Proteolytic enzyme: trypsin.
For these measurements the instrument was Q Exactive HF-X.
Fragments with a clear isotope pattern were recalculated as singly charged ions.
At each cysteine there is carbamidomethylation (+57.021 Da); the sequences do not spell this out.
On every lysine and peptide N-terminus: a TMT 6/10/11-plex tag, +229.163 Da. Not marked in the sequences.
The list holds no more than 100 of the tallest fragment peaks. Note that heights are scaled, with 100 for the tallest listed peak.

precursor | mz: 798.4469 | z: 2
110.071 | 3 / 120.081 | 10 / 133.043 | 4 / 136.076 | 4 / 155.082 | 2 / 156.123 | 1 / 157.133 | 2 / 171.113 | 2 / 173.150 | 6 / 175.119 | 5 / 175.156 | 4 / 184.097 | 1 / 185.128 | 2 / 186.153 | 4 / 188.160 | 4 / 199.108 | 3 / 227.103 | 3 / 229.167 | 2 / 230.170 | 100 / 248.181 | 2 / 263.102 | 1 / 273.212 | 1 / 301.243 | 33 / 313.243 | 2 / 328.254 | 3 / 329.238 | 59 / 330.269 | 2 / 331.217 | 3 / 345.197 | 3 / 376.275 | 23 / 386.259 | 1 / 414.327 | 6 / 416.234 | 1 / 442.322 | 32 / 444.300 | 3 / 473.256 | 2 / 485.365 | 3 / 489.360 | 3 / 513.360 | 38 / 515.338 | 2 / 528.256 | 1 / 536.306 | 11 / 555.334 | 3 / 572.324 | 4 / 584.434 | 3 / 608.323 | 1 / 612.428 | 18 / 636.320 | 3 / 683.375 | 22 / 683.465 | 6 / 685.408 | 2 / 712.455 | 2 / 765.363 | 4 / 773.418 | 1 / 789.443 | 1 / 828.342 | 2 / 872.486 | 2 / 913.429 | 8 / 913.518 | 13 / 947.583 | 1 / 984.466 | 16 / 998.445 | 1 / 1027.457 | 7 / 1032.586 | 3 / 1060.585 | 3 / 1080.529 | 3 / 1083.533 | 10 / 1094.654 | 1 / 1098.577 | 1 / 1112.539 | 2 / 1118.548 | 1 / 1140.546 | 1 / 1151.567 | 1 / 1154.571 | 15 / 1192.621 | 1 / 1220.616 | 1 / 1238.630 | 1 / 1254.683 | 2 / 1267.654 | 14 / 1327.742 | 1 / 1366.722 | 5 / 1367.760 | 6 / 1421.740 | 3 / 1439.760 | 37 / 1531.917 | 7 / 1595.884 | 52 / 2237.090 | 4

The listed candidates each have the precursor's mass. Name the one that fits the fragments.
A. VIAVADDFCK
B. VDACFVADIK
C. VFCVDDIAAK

A
The number of matched b and y ions is 16 for A, 5 for B and 4 for C.

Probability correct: 0.99
Explained peaks:
| m/z | ion |
|---|---|
| 376.275 | y1+ +K |
| 536.306 | y2+ +C |
| 683.375 | y3+ +F |
| 913.429 | y5+ +DD |
| 984.466 | y6+ +A |
| 1083.533 | y7+ +V |
| 1154.571 | y8+ +A |
| 1267.654 | y9+ +I |
| 329.238 | b1+ +V |
| 442.322 | b2+ +I |
| 513.360 | b3+ +A |
| 612.428 | b4+ +V |
| 683.465 | b5+ +A |
| 913.518 | b7+ +DD |
| 1060.585 | b8+ +F |
| 1220.616 | b9+ +C |
| 301.243 | a1+ |
| 414.327 | a2+ |
| 485.365 | a3+ |
| 584.434 | a4+ |
| 1032.586 | a8+ |
| 1192.621 | a9+ |
| 789.443 | prec-H2O++ |
| 1595.884 | prec+ |
| 157.133 | internal-IA-CO |
| 171.113 | internal-AV |
| 185.128 | internal-IA |
| 263.102 | internal-DF |
| 120.081 | imm. F |
| 133.043 | imm. C(cam) |
| 230.170 | intact tag |